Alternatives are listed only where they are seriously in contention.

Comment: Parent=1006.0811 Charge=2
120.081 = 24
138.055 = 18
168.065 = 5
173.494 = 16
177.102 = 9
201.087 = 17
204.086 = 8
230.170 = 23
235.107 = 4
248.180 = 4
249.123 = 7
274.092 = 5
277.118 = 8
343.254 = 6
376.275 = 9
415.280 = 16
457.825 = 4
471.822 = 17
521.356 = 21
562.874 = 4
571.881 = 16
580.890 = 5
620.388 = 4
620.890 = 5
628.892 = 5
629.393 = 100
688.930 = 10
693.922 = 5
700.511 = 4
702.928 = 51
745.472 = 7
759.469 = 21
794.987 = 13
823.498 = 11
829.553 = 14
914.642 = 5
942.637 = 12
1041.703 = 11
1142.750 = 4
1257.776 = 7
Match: (tmt)-LK(tmt)EIVTN(deam)FLAGFEA (0.99)
Mods: a TMT 6/10/11-plex tag on the N-terminus, a TMT 6/10/11-plex tag on K2 and deamidation on N7
Molecular formula: C89[13C]8H153N17[15N]2O26
Bond coverage: 11 of 13
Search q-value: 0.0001
Neutral mass: 2010.148 Da
Fragment matches:
m/z 120.081: imm(F)
m/z 201.087: y2-H2O+
m/z 230.170: cleaved tag
m/z 249.123: internal-FE-CO
m/z 277.118: internal-FE
m/z 343.254: b1+
m/z 620.388: b7-H2O++
m/z 620.890: b7-H2O++ M+1
m/z 629.393: b7++
m/z 693.922: b8-H2O++
m/z 700.511: b2+
m/z 702.928: b8++
m/z 759.469: b9++
m/z 794.987: b10++
m/z 823.498: b11++
m/z 829.553: b3+
m/z 914.642: a4+
m/z 942.637: b4+
m/z 1041.703: b5+
m/z 1142.750: b6+
m/z 1257.776: b7+

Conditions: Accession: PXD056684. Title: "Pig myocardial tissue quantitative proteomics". organism=Sus scrofa domesticus. Sample conditions: strain: Large White; material: myocardial tissue. Peptides were generated by digestion with trypsin. The instrument was Orbitrap Fusion, and the fragmentation method was HCD.